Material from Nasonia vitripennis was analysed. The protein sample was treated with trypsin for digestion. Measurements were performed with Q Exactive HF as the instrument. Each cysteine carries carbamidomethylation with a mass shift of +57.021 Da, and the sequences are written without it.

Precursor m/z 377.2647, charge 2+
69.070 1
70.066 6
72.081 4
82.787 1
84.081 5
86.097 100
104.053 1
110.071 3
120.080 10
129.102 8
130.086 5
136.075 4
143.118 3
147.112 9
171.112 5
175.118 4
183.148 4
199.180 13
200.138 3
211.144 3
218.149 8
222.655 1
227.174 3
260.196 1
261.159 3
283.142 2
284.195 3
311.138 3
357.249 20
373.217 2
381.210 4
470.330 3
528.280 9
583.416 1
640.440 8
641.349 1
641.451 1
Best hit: LGLLPLK (very high, 99%)
Elemental formula: C37H68N8O8 | Calculated mass: 752.5160 Da | Backbone bonds with an ion: 6 of 6 | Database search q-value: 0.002 | From protein: DNA-directed RNA polymerases I and III subunit RPAC1 (A0A7M7GD85) | Location: 106-112 | Organism: Nasonia vitripennis | Order taken from the database: none
Explained peaks: 70.066 (P immonium); 84.081 (K-NH3 immonium); 86.097 (L/I immonium); 129.102 (y1-H2O); 130.086 (y1-NH3); 143.118 (a2); 147.112 (y1); 171.112 (b2); 183.148 (internal-LP-CO); 199.180 (internal-LL-CO); 211.144 (internal-LP); 227.174 (internal-LL); 260.196 (y2); 284.195 (b3); 357.249 (y3); 470.330 (y4); 583.416 (y5); 640.440 (y6)